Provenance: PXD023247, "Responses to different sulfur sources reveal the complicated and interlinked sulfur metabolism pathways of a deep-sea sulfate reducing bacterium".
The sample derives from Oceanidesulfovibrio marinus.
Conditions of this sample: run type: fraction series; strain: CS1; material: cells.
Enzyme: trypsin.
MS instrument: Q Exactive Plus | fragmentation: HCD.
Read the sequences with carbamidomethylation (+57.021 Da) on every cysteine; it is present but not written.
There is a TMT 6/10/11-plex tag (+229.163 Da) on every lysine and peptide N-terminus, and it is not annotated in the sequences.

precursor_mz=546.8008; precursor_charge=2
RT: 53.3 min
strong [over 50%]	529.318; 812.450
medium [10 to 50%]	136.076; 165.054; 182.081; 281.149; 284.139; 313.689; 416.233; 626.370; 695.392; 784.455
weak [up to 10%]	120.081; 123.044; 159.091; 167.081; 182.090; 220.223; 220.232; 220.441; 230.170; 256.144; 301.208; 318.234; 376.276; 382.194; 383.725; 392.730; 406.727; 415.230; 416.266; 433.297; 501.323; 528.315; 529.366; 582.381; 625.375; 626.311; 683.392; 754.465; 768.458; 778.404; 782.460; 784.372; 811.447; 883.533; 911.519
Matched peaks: 182.081: y1 +Y; 281.149: y2 +V; 301.208: b1 +A; 416.233: b2 +D; 529.318: b3 +L; 626.370: b4 +P; 812.450: b5 +W; 911.519: b6 +V; 501.323: a3; 784.455: a5; 256.144: int. PW-28; 284.139: int. PW; 136.076: Y immonium; 159.091: W immonium; 230.170: intact tag
Best candidate: ADLPWVY, 99%
Elemental formula: C51[13C]4H78N9[15N]O13 | Monoisotopic mass: 1091.5854 Da | Mass error: +1.5 ppm | Intensity explained: 77% | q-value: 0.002 | Species: Oceanidesulfovibrio marinus | Peptide ends: one end was not made by the enzyme